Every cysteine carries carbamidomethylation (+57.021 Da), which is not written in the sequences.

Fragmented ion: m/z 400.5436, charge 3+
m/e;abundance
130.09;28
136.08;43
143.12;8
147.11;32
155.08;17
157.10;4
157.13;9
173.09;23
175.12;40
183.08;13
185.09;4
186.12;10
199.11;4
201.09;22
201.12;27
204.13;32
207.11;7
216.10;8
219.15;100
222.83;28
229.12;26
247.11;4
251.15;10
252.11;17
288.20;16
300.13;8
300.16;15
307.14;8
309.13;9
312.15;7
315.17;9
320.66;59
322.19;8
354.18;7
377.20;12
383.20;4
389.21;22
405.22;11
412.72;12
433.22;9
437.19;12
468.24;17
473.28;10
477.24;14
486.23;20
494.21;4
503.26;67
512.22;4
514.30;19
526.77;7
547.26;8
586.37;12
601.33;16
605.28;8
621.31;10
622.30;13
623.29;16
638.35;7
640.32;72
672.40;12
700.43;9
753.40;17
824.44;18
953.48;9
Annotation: 130.09 = y1-NH3, 147.11 = y1, 173.09 = int. EA-CO, 183.08 = int. EA-H2O, 186.12 = y2-H2O, 201.09 = int. EA, 201.12 = int. VE-CO, 204.13 = y2, 219.15 = a2, 229.12 = int. VE, 251.15 = int. IH, 252.11 = int. HN, 300.13 = int. NGQ, 300.16 = int. VEA, 309.13 = int. HNG, 312.15 = y6-NH3²⁺, 315.17 = y3-NH3, 320.66 = y6²⁺, 322.19 = int. AIH, 377.20 = y7²⁺, 389.21 = y4, 412.72 = y8²⁺, 437.19 = int. HNGQ, 468.24 = y9-H2O²⁺, 477.24 = y9²⁺, 486.23 = y5-NH3, 503.26 = y5, 623.29 = y6-NH3, 640.32 = y6, 753.40 = y7, 824.44 = y8, 953.48 = y9
Call: FVEAIHNGQGK (0.99)
Formula: C53H82N16O16; Calculated monoisotopic mass: 1198.6095 Da; Error: -0.4 ppm; Share of listed intensity explained: 67%; Backbone bonds with an ion: 8 of 10; Precursor neutral mass: 1198.609 Da

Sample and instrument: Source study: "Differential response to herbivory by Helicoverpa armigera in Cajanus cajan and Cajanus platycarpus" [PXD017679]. The sample under study is from Cajanus cajan. Leaf protein extraction, FASP digestion with trypsin, C18 stage-tip cleanup, LC-MS/MS on Q Exactive HF. The sample: material: leaf. Proteins were subjected to digestion with trypsin. Spectrometer: Q Exactive HF.